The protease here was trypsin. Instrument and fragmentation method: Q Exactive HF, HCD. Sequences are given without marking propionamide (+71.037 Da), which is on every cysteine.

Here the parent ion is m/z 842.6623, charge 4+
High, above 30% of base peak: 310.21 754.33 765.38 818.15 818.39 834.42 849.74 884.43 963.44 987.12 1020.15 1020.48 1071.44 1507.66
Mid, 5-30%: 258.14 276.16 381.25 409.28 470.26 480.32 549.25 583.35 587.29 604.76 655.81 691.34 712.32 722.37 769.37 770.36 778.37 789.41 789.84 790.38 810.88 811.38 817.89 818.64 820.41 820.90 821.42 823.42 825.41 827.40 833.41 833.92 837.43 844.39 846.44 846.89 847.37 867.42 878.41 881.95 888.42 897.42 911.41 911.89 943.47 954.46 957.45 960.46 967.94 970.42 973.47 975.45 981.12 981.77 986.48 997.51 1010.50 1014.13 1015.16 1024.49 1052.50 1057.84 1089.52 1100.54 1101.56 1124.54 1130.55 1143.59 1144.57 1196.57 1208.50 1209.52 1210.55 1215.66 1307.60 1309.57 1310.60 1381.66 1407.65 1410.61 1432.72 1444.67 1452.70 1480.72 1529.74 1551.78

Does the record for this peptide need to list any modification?
Nope.

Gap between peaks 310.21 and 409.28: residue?
They sit 99.07 apart, and that matches valine (V) (residue mass 99.07).

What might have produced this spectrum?
VPLVAPEDLRDDIIENAPTTHTEEYSGEEK 0.99

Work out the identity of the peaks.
{"y2-H2O": 258.14, "y2": 276.16, "b3": 310.21, "b4": 409.28, "int IIEN": 470.26, "b5": 480.32, "y5": 549.25, "y10++": 604.76, "y6": 712.32, "y13++": 754.33, "y14++": 789.84, "y29++++": 817.89, "y29++++ M+1": 818.15, "y29++++ M+2": 818.39, "y29++++ M+3": 818.64, "y22+++": 849.74, "y16++": 911.41, "y25+++": 963.44, "y17++": 967.94, "y8": 970.42, "y26+++": 987.12, "y27+++": 1020.15, "y27+++ M+1": 1020.48, "y18++": 1024.49, "y28+++": 1057.84, "y9": 1071.44, "y10": 1208.50, "y11": 1309.57, "y12": 1410.61, "y25++": 1444.67, "y13": 1507.66}